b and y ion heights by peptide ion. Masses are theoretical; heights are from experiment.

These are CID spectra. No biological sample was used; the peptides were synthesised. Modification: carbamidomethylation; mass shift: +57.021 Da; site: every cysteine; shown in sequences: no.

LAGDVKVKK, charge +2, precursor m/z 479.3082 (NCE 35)
147.113 16 y1
185.128 34 b2
242.150 5 b3
275.208 9 y2
301.223 13 y5^2
357.177 31 b4
358.737 2 y6^2
374.276 11 y3
387.248 96 y7^2
406.255 5 b8^2
422.766 100 y8^2
456.245 17 b5
502.371 14 y4
584.340 9 b6
601.440 40 y5
683.409 41 b7
716.466 7 y6
773.488 89 y7
811.504 64 b8
844.525 17 y8

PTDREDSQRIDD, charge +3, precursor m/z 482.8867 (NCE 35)
199.108 2 b2
235.622 2 b4^2
249.072 1 y2
300.143 1 b5^2
314.135 1 b3
357.656 17 b6^2
367.177 2 y6^2
401.172 3 b7^2
424.691 3 y7^2
465.202 14 b8^2
518.257 4 y4
543.252 6 b9^2
567.263 9 y9^2
599.278 4 b5
624.776 22 y10^2
646.315 3 y5
657.308 21 b11^2
675.300 100 y11^2
714.305 1 b6
733.348 9 y6
848.374 1 y7

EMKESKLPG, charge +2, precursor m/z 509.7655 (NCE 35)
173.092 6 y2
286.176 2 y3
379.724 3 y7^2
414.271 1 y4
445.244 5 y8^2
472.250 4 b8^2
501.303 100 y5
630.346 2 y6
733.355 2 b6
846.439 6 b7

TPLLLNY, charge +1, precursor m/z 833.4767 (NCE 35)
296.124 6 y2
312.192 18 b3
409.208 9 y3
425.276 46 b4
522.292 16 y4
538.360 67 b5
635.376 39 y5
652.403 100 b6
732.429 4 y6